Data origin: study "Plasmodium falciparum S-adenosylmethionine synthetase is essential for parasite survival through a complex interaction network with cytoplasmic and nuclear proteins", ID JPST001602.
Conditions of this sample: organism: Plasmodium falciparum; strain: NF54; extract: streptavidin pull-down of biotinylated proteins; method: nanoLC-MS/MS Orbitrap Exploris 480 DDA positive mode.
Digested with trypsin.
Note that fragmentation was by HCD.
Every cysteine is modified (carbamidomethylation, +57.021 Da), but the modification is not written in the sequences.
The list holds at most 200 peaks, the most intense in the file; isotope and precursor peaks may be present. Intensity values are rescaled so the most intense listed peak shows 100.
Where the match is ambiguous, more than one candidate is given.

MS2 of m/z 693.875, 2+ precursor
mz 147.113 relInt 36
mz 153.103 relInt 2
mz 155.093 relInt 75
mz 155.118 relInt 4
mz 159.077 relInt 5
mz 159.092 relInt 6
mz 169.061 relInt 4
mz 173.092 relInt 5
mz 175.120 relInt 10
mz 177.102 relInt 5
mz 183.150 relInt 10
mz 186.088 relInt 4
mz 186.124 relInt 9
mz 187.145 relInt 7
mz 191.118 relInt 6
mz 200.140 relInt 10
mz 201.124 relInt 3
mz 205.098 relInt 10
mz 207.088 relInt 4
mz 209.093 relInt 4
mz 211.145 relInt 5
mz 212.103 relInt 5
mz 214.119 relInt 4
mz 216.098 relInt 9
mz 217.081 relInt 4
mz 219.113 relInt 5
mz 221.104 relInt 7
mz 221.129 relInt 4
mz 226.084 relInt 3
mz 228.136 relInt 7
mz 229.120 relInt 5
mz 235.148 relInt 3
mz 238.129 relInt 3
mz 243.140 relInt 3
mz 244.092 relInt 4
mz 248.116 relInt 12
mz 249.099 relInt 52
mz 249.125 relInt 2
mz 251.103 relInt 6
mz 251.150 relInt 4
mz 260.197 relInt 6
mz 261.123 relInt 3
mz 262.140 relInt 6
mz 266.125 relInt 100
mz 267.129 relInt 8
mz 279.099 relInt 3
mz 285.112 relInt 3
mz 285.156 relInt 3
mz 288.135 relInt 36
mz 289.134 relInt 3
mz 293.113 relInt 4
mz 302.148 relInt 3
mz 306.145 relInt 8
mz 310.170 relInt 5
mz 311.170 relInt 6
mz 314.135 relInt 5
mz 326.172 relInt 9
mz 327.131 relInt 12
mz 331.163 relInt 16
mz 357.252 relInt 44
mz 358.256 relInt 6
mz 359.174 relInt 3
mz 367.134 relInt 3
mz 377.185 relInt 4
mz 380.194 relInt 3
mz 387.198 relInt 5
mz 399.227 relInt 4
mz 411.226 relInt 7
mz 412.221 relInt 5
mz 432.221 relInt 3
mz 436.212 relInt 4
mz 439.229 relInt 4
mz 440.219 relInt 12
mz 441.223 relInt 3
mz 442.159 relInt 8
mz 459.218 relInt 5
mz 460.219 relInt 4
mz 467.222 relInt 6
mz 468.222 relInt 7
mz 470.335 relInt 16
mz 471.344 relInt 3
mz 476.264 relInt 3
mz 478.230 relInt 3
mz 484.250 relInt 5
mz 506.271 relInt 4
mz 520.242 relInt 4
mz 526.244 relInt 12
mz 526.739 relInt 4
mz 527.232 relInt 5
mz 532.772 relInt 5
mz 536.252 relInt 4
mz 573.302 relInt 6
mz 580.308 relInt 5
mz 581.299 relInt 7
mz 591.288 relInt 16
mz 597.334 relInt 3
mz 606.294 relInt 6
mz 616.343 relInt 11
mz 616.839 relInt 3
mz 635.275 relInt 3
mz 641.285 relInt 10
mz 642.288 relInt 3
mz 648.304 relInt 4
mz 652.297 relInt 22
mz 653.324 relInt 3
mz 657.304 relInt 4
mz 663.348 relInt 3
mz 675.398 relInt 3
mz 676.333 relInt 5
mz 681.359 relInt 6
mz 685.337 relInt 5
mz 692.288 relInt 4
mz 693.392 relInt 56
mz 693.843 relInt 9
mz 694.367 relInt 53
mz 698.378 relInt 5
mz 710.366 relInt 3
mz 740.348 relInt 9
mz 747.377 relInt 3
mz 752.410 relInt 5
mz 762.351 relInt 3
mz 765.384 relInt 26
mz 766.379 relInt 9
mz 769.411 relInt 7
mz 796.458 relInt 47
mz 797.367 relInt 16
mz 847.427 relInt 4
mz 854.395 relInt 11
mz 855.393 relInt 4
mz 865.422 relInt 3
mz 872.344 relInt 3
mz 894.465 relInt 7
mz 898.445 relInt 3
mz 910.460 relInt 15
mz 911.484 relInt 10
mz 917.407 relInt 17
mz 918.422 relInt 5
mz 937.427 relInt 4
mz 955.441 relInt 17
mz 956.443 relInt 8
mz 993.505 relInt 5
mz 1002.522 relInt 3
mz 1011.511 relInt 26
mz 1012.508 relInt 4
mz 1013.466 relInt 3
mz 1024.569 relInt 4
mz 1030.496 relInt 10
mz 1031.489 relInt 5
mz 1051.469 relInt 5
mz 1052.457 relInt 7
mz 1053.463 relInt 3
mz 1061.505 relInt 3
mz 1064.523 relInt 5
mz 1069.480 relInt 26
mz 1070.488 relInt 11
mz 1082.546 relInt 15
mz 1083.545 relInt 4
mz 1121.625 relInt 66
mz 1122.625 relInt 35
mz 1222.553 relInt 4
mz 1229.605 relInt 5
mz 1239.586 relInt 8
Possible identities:
  HQPIDPNDIPLK, probability 99%
Chemical formula: C62H99N17O19
Intensity explained: 36%
Backbone bonds with an ion: 8 of 11
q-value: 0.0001
Neutral mass: 1385.735 Da
Order not fixed by the main ion series: H1-Q2, P6-D8
Fragment annotation: y1 = 147.11 | a2 = 238.13 | b2-H2O = 248.12 | b2-NH3 = 249.10 | y2 = 260.20 | b2 = 266.13 | b2 iso1 = 267.13 | internal PID = 326.17 | internal DPN = 327.13 | y3 = 357.25 | y3 iso1 = 358.26 | internal DPND = 442.16 | y4 = 470.34 | b4 = 476.26 | b5 = 591.29 | y11-H2O++ = 616.34 | y11-H2O++ iso1 = 616.84 | internal PIDPND = 652.30 | y7 = 796.46 | y8-NH3 = 894.47 | y8 = 911.48 | b8 = 917.41 | b9-NH3 = 1013.47 | y9 = 1024.57 | b9 = 1030.50 | y10 = 1121.63 | y10 iso1 = 1122.63
Looks chimeric with: FGINTNVDDTYK/2 at m/z 693.83, with b2 = 205.10 | y3 = 411.23 | y6 = 740.35 | y7 = 854.40 | y8 = 955.44 | y9 = 1069.48 | y11 = 1239.59